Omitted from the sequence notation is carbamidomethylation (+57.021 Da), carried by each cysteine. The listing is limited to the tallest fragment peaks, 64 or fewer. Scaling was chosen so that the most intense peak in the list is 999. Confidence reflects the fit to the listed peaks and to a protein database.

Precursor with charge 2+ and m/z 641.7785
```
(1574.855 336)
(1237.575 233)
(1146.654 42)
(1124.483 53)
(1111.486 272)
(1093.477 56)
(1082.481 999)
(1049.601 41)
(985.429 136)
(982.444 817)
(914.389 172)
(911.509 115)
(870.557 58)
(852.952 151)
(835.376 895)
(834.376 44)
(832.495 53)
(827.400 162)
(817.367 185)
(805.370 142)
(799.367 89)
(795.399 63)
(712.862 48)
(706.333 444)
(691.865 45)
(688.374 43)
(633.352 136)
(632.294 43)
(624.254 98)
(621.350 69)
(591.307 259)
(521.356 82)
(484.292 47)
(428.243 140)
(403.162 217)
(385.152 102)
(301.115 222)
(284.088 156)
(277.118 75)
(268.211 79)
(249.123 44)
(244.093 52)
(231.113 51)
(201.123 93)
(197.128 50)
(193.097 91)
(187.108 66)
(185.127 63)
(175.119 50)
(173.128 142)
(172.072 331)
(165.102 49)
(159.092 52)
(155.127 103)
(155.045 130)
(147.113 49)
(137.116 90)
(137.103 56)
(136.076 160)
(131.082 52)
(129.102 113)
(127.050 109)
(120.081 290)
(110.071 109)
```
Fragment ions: 155.127 [y1 +K[+8.0142]], 268.211 [y2 +L], 428.243 [y3 +C], 591.307 [y4 +Y], 706.333 [y5 +D], 835.376 [y6 +E], 982.444 [y7 +F], 1111.486 [y8 +E], 172.072 [b2 +GN], 301.115 [b3 +E], 137.116 [y1-18], 817.367 [y6-18], 1093.477 [y8-18], 155.045 [b2-17], 284.088 [b3-17], 244.093 [internal NE], 249.123 [internal EF-28], 277.118 [internal EF], 120.081 [Imm-F], 136.076 [Imm-Y]
Best candidate: GNEFEDYCLK[+8.0142]
Chance of being right: 99%
PTMs: a heavy SILAC label on K10
Formula: C49[13C]6H79N11[15N]2O20S
Calculated mass: 1281.5427 Da
Intensity explained: 49%
Organism: Homo sapiens

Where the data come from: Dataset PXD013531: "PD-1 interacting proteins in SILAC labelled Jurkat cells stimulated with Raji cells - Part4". organism=Homo sapiens. Conditions of this sample: strain: Jurkat T cells with heavy-labelled Raji B cells; material: PD-1-OST affinity-purified complexes from cell lysate; extract: Strep-Tactin affinity purification. Digestion enzyme: trypsin. The peptides were measured on Orbitrap Fusion Lumos. Charge deconvolution was applied to those fragments whose charge was readable.